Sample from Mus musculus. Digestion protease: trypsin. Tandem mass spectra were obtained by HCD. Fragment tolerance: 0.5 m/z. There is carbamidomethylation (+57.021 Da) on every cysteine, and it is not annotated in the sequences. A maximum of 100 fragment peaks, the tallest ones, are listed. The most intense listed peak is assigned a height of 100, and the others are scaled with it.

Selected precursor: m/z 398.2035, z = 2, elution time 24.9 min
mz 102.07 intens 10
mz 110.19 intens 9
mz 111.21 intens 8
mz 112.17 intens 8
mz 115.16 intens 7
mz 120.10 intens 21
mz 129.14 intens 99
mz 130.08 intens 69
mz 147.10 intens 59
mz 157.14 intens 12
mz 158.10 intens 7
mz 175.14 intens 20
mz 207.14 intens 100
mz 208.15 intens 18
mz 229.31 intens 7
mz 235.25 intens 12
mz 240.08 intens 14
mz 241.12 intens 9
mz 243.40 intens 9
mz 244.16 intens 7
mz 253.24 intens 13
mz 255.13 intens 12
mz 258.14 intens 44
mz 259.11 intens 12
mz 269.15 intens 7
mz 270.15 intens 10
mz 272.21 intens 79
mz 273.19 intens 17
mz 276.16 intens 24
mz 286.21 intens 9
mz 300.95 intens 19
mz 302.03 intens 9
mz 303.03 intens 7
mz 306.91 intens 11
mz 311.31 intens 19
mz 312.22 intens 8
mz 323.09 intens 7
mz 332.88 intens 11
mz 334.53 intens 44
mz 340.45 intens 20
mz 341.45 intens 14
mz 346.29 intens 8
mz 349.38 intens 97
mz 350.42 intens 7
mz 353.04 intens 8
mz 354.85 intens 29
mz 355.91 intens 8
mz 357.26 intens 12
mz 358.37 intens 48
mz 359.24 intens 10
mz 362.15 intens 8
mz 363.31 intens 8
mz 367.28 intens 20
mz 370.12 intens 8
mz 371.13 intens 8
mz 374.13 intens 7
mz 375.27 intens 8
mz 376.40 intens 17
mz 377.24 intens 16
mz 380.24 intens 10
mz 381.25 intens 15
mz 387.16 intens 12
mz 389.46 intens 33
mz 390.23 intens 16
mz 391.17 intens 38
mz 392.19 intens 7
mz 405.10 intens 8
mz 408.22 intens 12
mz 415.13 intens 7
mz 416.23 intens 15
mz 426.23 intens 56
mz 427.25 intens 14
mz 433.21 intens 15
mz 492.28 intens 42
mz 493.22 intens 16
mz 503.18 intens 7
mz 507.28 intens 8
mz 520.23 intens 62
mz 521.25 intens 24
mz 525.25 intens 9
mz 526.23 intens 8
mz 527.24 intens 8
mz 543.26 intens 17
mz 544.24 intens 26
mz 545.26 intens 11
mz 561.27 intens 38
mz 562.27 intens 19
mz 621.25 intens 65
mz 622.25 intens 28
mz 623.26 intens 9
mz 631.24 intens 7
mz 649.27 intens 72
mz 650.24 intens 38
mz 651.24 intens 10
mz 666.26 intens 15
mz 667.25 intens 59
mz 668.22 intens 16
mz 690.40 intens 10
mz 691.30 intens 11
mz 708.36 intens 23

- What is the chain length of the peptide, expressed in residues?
  7 residues long.

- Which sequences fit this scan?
    KFNGDSK (highly likely)

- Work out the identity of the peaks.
  120.10 -> imm F; 129.14 -> y1-H2O; 147.10 -> y1; 258.14 -> b2-H2O; 276.16 -> b2; 362.15 -> a3; 389.46 -> prec-H2O²⁺; 390.23 -> b3; 503.18 -> y5-NH3; 520.23 -> y5; 521.25 -> y5 13C; 544.24 -> b5-H2O; 631.24 -> b6-H2O; 649.27 -> b6; 650.24 -> b6 13C; 667.25 -> y6; 668.22 -> y6 13C

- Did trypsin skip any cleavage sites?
  1 missed, following K1.